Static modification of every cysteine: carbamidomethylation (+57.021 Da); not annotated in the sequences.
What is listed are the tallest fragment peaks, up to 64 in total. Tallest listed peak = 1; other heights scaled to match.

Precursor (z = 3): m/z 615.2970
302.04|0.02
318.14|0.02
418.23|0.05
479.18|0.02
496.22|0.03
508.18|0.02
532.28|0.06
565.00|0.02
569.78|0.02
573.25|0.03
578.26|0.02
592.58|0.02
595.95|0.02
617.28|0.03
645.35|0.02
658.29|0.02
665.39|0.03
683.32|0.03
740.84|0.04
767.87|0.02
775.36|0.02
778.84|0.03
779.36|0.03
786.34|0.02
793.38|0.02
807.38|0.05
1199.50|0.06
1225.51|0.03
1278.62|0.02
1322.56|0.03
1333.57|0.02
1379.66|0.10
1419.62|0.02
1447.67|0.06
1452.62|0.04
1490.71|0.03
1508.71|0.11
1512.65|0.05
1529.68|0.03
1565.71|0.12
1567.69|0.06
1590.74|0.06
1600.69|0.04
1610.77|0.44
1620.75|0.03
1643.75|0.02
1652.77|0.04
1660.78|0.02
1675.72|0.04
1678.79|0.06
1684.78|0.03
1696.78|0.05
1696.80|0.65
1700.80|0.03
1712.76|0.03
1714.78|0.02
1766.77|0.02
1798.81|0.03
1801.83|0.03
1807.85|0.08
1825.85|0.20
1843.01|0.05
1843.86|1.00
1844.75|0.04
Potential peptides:
#1 FSTETTFLVDKYEIL and a potassium ion in place of a proton (+37.956 Da), position not fixed by the fragments (prob. 0.25)
Observed mass: 1842.869 Da
Ions assigned:
m/z 318.14: b3-H2O+
m/z 665.39: y5+
m/z 1278.62: y10+
m/z 1379.66: y11+
m/z 1452.62: b12-H2O+
m/z 1490.71: y12-H2O+
m/z 1508.71: y12+
m/z 1678.79: y14-H2O+
m/z 1696.80: y14+
m/z 1712.76: b14+
m/z 1843.86: precursor+

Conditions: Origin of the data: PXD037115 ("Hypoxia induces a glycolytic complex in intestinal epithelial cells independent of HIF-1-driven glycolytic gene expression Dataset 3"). The sample under study is from Homo sapiens. Digestion enzyme: trypsin. MS/MS acquired on Q Exactive. The peak lists were processed by MaxQuant, which moves fragments of known charge to their 1+ m/z.